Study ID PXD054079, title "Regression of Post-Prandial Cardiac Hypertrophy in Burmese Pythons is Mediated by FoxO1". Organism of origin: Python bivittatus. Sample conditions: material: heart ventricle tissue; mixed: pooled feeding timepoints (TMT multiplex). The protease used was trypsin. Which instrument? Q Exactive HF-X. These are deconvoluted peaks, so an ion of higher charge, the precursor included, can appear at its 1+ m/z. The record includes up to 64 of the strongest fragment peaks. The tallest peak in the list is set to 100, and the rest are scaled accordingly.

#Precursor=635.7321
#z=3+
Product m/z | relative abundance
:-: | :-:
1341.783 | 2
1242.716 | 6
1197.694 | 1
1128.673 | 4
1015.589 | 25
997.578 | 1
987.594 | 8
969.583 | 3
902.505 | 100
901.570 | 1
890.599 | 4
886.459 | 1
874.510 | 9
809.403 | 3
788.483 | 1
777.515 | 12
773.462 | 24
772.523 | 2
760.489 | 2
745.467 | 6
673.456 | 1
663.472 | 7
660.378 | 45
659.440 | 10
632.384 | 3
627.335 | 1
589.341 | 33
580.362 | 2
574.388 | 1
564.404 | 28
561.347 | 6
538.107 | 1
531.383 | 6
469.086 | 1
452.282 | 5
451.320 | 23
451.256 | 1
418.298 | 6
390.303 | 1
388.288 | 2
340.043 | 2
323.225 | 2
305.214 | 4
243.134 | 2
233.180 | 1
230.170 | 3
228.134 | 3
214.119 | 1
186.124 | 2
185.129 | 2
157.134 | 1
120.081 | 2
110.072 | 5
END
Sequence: (tmtpro)-FHALEILNVIK(tmtpro)
Match probability: 0.99
PTMs: a TMTpro tag on the N-terminus and a TMTpro tag on K11 | Chemical formula: C78[13C]14H151N17[15N]4O21 | Intensity explained: 87% | Backbone bonds with an ion: 10 of 10 | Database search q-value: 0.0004 | Protein's organism: Python bivittatus | Measured neutral mass: 1904.174 Da | Order not fixed by the main ion series: none
Peaks accounted for:
y1 451.320
y2 564.404
y3 663.472
y4 777.515
y5 890.599
b1 452.282
b2 589.341
b3 660.378
b4 773.462
b5 902.505
b6 1015.589
b7 1128.673
b8 1242.716
b9 1341.783
y4-NH3 760.489
b6-H2O 997.578
a2 561.347
a3 632.384
a4 745.467
a5 874.510
a6 987.594
internal-AL-CO 157.134
internal-AL 185.129
internal-NV-CO 186.124
internal-NV 214.119
internal-LN 228.134
internal-LE 243.134
imm(H) 110.072
imm(F) 120.081
cleaved tag 305.214